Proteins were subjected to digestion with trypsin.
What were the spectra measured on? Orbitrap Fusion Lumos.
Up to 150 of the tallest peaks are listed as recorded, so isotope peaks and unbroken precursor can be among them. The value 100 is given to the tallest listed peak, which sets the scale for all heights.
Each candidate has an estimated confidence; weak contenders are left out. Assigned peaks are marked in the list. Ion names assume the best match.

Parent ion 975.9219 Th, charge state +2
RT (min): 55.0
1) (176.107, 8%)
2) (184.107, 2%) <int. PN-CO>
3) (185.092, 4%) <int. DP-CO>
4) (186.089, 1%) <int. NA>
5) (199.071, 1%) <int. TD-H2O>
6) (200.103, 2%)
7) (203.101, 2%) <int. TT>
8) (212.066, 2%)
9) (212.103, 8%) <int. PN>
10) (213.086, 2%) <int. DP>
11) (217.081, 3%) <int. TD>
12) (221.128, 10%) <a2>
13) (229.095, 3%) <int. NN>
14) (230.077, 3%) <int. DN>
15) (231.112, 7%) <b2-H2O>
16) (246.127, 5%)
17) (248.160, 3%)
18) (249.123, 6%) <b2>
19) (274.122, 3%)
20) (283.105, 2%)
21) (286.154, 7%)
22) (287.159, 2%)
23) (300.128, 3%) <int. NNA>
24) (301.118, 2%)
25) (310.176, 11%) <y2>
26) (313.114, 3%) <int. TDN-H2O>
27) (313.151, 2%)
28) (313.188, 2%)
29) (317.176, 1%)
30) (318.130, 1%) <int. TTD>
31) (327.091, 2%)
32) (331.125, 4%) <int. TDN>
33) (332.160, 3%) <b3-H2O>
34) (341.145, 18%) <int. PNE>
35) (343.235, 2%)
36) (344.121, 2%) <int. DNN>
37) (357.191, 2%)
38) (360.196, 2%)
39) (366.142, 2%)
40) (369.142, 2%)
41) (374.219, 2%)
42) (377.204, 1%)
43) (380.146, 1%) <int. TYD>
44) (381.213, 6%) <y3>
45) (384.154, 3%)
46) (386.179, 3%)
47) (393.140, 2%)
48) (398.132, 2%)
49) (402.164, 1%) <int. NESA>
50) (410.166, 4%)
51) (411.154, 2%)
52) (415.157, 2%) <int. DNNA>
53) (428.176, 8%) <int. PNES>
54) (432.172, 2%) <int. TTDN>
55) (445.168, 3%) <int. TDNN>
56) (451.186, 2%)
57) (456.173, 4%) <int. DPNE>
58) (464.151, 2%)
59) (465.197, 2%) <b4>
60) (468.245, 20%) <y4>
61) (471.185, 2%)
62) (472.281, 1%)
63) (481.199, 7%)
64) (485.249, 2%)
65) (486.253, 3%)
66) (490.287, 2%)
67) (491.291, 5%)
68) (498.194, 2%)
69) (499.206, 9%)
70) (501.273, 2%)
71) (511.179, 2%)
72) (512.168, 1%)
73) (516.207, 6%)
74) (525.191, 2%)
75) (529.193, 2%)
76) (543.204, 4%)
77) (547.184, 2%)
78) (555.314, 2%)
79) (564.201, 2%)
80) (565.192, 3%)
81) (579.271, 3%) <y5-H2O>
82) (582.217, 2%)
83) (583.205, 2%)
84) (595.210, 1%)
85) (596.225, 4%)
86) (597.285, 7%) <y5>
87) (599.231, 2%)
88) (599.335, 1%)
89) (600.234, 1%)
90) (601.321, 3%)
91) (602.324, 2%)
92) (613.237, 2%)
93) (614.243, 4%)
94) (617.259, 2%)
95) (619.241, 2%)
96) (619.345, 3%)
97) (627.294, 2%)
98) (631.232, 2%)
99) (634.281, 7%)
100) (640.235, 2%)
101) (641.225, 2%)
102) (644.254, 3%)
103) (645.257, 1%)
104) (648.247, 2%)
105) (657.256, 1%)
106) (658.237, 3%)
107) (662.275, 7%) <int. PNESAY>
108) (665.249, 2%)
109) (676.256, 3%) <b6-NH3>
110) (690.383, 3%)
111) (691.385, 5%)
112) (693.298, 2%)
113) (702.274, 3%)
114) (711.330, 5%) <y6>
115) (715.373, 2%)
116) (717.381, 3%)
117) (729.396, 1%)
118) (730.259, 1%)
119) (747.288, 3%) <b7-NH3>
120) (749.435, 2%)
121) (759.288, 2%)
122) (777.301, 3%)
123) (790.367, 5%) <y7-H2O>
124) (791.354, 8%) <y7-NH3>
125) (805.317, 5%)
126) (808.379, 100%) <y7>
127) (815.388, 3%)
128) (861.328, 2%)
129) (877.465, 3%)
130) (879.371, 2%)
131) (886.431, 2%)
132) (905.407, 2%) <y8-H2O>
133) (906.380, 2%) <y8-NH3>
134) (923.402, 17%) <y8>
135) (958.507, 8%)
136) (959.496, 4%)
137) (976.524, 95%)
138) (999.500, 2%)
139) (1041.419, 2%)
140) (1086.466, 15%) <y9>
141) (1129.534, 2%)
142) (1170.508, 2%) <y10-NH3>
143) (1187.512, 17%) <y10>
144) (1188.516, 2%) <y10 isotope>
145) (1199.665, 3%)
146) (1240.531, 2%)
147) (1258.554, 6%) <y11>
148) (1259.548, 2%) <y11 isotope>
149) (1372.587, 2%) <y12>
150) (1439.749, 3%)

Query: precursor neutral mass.
1949.829 Da, obtained as 2 × (m/z − 1.00728).

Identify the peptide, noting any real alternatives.
FTTDNNATYDPNESAYK [99%]

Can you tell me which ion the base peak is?
At m/z 808.379: y7, corresponding to the last 7 residues (PNESAYK), charge 1+.

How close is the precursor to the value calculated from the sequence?
Calculated m/z: 975.9212; error: +0.7 ppm.

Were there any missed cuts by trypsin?
No site was missed.

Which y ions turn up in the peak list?
y2, y3, y4, y5, y6, y7, y8, y9, y10, y11 and y12.